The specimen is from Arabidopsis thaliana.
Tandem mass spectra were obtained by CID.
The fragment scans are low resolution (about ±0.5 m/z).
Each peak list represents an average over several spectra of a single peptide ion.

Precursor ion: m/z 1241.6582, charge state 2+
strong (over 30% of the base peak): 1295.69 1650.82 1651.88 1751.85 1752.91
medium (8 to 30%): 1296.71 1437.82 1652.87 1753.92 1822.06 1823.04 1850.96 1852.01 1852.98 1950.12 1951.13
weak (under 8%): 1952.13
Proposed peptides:
1) (itraq8)-VEVVTPEEHLGDVIGDLNSR (prob. 90%)
Formula: C100[13C]7H176N29[15N]O37 | Monoisotopic mass: 2481.3018 Da | Matched intensity: 86% | Cleavages seen: 7 of 19 | Protein: Elongation factor G, chloroplastic (CPEFG, Q9SI75) | Residues: 694-713 | Taxon: Arabidopsis thaliana
Matched peaks:
y12: 1295.69
b10: 1437.82
y15: 1650.82
y15 M+1: 1651.88
y16: 1751.85
y16 M+1: 1752.91
b14: 1822.06
b14 M+1: 1823.04
y17: 1850.96
y17 M+1: 1852.01
y18: 1950.12
y18 M+1: 1951.13